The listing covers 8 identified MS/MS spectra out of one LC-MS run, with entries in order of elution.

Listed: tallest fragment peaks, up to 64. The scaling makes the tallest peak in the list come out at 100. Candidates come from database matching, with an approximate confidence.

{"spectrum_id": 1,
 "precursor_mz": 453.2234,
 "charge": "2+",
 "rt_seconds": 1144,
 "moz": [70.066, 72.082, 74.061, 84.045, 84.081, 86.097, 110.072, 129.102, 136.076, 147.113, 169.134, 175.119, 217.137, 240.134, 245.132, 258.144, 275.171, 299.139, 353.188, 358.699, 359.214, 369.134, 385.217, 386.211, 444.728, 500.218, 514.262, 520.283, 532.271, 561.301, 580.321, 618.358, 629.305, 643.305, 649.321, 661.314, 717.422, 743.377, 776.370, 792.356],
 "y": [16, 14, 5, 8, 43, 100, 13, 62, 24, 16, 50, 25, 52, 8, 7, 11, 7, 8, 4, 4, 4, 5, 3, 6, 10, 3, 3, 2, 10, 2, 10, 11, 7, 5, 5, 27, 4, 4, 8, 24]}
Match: IMEEQQK (99%)
Fragment ions: 84.045 Imm-E-H2O; 84.081 Imm-K-NH3; 86.097 Imm-L/I; 129.102 y(1)-H2O; 147.113 y(1); 217.137 a(2); 245.132 b(2); 258.144 y(2)-NH3; 275.171 y(2); 385.217 y(3)-H2O; 514.262 y(4)-H2O; 532.271 y(4); 643.305 y(5)-H2O; 661.314 y(5); 792.356 y(6)

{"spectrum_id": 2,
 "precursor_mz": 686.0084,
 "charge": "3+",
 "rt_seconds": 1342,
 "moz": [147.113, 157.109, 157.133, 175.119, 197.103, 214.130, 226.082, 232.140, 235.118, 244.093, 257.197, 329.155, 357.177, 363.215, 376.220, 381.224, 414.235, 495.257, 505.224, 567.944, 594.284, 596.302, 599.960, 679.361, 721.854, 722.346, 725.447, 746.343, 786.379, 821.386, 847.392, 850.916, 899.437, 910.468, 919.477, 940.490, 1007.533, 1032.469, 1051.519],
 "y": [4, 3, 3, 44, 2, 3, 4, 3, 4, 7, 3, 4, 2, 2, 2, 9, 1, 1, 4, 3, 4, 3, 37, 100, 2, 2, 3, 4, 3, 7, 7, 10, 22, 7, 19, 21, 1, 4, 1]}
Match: ENLKEKGPQNATDSYPHK (90%)
Fragment ions: 147.113 y(1); 226.082 b(2)-H2O; 244.093 b(2); 357.177 b(3); 363.215 y(3)-H2O; 381.224 y(3); 596.302 b(5)-H2O; 721.854 y(13)++; 746.343 y(6); 786.379 y(14)++; 847.392 y(7); 1032.469 y(9)

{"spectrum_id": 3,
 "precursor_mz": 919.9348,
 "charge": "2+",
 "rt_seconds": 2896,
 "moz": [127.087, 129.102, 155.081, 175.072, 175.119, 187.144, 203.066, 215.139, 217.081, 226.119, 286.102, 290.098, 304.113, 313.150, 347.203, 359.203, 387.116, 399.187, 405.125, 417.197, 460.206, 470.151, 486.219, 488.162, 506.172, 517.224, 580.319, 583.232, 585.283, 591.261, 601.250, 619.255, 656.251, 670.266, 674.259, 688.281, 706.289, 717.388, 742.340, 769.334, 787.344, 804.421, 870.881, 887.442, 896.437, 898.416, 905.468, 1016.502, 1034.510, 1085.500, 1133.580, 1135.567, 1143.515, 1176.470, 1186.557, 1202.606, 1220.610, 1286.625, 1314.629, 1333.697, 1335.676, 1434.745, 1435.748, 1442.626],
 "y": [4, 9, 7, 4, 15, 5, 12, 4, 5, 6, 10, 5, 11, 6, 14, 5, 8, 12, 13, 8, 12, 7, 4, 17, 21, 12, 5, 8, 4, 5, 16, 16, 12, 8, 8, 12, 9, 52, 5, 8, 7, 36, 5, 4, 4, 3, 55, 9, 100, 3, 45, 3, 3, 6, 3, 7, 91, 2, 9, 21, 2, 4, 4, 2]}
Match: SDSDTLSVETSPSSVATR (99%)
Fragment ions: 175.072 a(2); 175.119 y(1); 187.144 int. TL-CO; 203.066 b(2); 215.139 int. TL; 217.081 int. DT; 286.102 int. SDT-H2O; 290.098 b(3); 304.113 int. SDT; 347.203 y(3); 387.116 b(4)-H2O; 405.125 b(4); 417.197 int. SDTL; 488.162 b(5)-H2O; 506.172 b(5); 591.261 a(6); 601.250 b(6)-H2O; 619.255 b(6); 688.281 b(7)-H2O; 706.289 b(7); 717.388 y(7); 787.344 b(8)-H2O; 804.421 y(8); 905.468 y(9); 1016.502 y(10)-H2O; 1034.510 y(10); 1133.580 y(11); 1202.606 y(12)-H2O; 1220.610 y(12); 1333.697 y(13); 1434.745 y(14); 1435.748 y(14) isotope

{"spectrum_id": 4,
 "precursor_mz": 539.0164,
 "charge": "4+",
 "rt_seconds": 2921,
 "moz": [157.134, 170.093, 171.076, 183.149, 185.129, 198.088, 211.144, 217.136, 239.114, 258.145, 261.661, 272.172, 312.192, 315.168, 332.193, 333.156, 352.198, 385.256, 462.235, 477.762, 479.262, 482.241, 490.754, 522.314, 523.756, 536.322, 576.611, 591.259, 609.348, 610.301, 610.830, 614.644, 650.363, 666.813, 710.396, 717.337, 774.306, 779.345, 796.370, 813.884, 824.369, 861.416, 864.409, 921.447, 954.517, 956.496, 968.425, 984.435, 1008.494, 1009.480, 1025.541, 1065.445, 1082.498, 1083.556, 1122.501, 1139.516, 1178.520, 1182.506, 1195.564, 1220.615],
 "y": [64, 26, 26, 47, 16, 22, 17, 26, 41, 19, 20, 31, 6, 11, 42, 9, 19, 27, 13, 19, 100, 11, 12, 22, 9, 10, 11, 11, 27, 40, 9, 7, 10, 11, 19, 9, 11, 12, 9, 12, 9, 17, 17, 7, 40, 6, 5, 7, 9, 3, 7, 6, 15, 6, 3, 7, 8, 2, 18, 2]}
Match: QSPLTYEDHGAPFTSHLPR (99%)
Fragment ions: 198.088 b(2)-H2O; 261.661 y(4)++; 272.172 y(2); 312.192 int. PLT; 385.256 y(3); 477.762 y(8)++; 522.314 y(4); 576.611 y(15)+++; 591.259 b(11)-H2O++; 609.348 y(5); 710.396 y(6); 813.884 y(14)++; 864.409 y(15)++; 954.517 y(8); 1182.506 b(11)-NH3

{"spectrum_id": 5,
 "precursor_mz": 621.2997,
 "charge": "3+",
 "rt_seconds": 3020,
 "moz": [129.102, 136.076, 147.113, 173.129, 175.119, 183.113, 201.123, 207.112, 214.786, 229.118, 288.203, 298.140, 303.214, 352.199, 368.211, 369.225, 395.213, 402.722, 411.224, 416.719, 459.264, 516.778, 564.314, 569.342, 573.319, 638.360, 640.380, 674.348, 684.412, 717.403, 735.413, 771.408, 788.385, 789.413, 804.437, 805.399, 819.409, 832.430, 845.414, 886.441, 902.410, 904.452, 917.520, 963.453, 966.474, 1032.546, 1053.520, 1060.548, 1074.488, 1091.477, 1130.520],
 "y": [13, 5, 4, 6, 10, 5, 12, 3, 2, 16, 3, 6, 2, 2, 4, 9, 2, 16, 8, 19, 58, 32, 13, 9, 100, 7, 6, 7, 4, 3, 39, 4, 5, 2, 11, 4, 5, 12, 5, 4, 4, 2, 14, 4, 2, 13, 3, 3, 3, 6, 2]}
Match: ERSSSLQGMDMASLPPR (90%)
Fragment ions: 175.119 y(1); 352.199 y(3)-NH3; 369.225 y(3); 569.342 y(5); 640.380 y(6); 771.408 y(7); 788.385 b(7); 845.414 b(8); 886.441 y(8); 1074.488 y(10); 1091.477 b(10)

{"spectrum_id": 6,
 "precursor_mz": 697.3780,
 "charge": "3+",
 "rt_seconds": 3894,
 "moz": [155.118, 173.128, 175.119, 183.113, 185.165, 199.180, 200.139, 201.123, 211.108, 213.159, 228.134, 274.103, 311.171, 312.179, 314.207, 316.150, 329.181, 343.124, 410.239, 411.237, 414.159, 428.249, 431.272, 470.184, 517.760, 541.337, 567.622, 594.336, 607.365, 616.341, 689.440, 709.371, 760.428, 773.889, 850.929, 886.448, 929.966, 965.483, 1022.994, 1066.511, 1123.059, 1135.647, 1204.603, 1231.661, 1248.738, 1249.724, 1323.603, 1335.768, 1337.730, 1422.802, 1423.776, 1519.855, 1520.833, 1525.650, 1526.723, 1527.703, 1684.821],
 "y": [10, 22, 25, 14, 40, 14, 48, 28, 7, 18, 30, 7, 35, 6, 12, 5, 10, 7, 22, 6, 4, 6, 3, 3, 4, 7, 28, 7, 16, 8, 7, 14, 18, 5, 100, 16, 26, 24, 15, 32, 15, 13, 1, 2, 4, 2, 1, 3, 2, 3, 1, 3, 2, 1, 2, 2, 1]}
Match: LVEDNPSSLSLVEIYKQR (99%)
Fragment ions: 175.119 y(1); 185.165 a(2); 213.159 b(2); 314.207 a(3); 431.272 y(3); 594.336 y(4); 760.428 y(13)++; 1135.647 y(9); 1248.738 y(10); 1335.768 y(11); 1422.802 y(12); 1519.855 y(13)
Probably co-isolated: NLTVILSDASAPGEGEHKIMDYIRR/4 at m/z 697.11, with 228.134 b(2); 329.181 b(3); 428.249 b(4); 541.337 b(5); 607.365 y(4)

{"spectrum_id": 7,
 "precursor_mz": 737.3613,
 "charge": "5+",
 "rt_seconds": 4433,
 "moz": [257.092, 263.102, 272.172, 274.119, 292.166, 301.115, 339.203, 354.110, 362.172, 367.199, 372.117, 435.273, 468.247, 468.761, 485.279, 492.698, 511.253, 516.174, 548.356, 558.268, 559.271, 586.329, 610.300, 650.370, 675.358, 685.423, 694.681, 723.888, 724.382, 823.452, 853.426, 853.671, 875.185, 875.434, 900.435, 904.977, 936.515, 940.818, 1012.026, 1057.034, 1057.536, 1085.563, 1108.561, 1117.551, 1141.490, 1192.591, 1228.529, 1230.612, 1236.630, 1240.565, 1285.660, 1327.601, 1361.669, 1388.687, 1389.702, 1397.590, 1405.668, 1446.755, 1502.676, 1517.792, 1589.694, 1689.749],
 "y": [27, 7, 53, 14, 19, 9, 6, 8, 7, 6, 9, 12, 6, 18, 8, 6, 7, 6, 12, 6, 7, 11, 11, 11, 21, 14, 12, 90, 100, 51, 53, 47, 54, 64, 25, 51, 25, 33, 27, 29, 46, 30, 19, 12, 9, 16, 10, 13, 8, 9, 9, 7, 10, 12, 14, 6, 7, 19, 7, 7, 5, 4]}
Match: WSDGSMSLHLGNEVFDVYKAPLQGDHNHLFIR (90%)
Fragment ions: 274.119 b(2); 301.115 int. GNE; 339.203 int. PLQ; 362.172 int. VFD; 435.273 y(3); 468.761 y(7)++; 511.253 int. PLQGD; 548.356 y(4); 610.300 y(10)-NH3++; 675.358 y(11)++; 685.423 y(5); 723.888 y(12)++; 823.452 y(14)++; 904.977 y(15)++; 936.515 y(7); 1012.026 y(17)++; 1085.563 y(18)++; 1108.561 y(9); 1236.630 y(10); 1397.590 b(13)-NH3; 1446.755 y(12); 1517.792 y(13)

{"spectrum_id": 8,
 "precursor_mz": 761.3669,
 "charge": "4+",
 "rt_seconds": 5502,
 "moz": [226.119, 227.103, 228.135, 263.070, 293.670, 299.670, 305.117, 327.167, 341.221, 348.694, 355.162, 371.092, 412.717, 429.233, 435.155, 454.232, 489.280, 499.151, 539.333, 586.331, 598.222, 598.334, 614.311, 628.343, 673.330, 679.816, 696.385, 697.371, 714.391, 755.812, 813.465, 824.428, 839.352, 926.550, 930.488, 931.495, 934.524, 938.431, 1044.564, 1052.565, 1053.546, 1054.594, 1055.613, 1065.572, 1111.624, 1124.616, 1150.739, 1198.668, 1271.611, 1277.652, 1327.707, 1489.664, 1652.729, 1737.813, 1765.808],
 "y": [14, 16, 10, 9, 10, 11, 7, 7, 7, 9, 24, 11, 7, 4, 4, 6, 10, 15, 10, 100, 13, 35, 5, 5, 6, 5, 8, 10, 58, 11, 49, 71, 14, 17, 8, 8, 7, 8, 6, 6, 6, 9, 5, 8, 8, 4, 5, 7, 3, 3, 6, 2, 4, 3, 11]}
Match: APCQAGDLRDMISMYLPGAEVPEPAAPSR (90%)
Fragment ions: 226.119 int. PGA; 299.670 y(6)++; 327.167 int. AAPS; 355.162 int. PGAE; 412.717 y(8)++; 454.232 int. PGAEV; 598.334 y(6); 679.816 b(13)++; 824.428 y(8); 1277.652 y(13); 1489.664 b(14); 1652.729 b(15); 1737.813 a(16); 1765.808 b(16)

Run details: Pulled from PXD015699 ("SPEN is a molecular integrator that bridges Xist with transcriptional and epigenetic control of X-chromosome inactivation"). In terms of species, the sample is from Mus musculus. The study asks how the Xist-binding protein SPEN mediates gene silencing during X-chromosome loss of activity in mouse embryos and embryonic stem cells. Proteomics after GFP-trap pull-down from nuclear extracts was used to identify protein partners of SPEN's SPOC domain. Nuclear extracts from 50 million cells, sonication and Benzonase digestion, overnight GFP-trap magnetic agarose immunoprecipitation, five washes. Experimental condition: material: nuclear extract; extract: GFP-trap immunoprecipitate. Proteolytic enzyme: trypsin. The instrument was Q Exactive HF-X, and the fragmentation method was HCD.